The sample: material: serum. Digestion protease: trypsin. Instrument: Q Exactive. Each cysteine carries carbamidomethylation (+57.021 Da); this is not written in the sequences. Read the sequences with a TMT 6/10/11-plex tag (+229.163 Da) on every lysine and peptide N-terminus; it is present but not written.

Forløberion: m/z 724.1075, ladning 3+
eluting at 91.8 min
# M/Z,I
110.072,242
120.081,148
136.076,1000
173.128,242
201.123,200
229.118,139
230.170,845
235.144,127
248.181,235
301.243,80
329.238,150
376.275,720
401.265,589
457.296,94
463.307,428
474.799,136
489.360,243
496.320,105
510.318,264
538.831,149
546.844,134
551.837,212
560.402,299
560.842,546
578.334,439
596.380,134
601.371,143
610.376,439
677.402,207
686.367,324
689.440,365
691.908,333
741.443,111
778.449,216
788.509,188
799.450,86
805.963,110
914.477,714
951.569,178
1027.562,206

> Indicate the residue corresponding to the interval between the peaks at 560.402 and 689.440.
They sit 129.038 apart, and that matches glutamate (E) (residue mass 129.043).

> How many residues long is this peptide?
Residues: 13.

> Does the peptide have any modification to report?
Nope.

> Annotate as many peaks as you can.
376.275 [y1 +K]; 489.360 [y2 +I]; 560.402 [y3 +A]; 689.440 [y4 +E]; 788.509 [y5 +V]; 951.569 [y6 +Y]; 329.238 [b1 +V]; 401.265 [b3 2+ +KD]; 474.799 [b4 2+ +F]; 510.318 [b5 2+ +A]; 560.842 [b6 2+ +T]; 610.376 [b7 2+ +V]; 691.908 [b8 2+ +Y]; 741.443 [b9 2+ +V]; 805.963 [b10 2+ +E]; 551.837 [b6-H2O 2+]; 601.371 [b7-H2O 2+]; 301.243 [a1]; 173.128 [int. TV-CO]; 201.123 [int. TV]; 229.118 [int. VE]; 120.081 [immonium F]; 136.076 [immonium Y]; 230.170 [whole tag]

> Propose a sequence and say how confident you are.
VKDFATVYVEAIK - 0.99
Likely interfering peptide: VQNDIDIYSLTVDSK [z=3] - 457.296 [b2]; 463.307 [y2]; 578.334 [y3]; 677.402 [y4]; 686.367 [b4]; 778.449 [y5]; 799.450 [b5]; 914.477 [b6]; 1027.562 [b7]